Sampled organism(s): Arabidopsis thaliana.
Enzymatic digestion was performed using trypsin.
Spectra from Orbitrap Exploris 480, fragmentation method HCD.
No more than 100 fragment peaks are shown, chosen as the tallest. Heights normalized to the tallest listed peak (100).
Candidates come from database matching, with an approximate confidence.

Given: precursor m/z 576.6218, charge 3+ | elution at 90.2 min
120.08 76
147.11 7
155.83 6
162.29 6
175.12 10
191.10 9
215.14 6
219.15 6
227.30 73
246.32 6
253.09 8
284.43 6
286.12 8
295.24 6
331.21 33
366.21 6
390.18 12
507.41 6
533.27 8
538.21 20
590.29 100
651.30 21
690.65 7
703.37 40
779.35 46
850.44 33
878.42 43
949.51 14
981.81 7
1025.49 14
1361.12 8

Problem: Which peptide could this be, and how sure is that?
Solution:
1) DHPGMIQVFLGSDGVR: confident

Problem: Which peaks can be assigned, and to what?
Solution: {"175.12": "y1", "331.21": "y3", "533.27": "y5", "590.29": "y6", "703.37": "y7", "850.44": "y8", "949.51": "y9", "253.09": "b2", "538.21": "b5", "651.30": "b6", "779.35": "b7", "390.18": "b7++", "878.42": "b8", "1025.49": "b9", "286.12": "internal PGM", "120.08": "Imm-F"}

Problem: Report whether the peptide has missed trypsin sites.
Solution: Zero.

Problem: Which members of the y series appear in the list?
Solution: y1, y3, y5, y6, y7, y8 and y9.